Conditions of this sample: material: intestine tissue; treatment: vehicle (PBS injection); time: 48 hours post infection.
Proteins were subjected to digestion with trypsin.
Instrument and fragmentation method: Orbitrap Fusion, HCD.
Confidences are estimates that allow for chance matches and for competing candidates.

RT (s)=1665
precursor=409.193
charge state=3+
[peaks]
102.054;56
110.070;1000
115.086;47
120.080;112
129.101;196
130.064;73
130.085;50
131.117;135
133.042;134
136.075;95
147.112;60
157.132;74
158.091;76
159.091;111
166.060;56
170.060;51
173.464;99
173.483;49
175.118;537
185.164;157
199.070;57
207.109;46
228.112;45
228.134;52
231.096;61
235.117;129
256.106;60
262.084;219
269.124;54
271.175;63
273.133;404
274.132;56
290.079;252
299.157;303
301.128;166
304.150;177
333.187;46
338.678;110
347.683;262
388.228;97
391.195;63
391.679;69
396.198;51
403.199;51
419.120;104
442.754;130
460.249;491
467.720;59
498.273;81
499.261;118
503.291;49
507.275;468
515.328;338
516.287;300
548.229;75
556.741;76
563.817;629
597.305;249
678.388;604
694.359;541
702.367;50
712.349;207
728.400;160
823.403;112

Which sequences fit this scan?
LC[Carbamidomethyl]EEPHGIDR
Confidence: 99%
Alternatives: none close

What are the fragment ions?
175.118 → y1
460.249 → y4
597.305 → y5
299.157 → y5++
694.359 → y6
347.683 → y6++
823.403 → y7
556.741 → y9++
158.091 → y1-NH3
338.678 → y6-H2O++
403.199 → y7-H2O++
467.720 → y8-H2O++
548.229 → y9-NH3++
256.106 → b2-H2O
419.120 → internal-C[Carbamidomethyl]EE
102.054 → immonium E
110.070 → immonium H
133.042 → immonium C(cam)

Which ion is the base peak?
The ion immonium H accounts for m/z 110.070: the immonium ion of histidine.

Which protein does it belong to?
Vitamin D-binding protein (H4Q32_002668, A0ABQ8MNP1), residues 329 to 338.

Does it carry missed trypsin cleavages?
The peptide contains none.

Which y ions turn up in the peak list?
y1, y4, y5, y6, y7 and y9.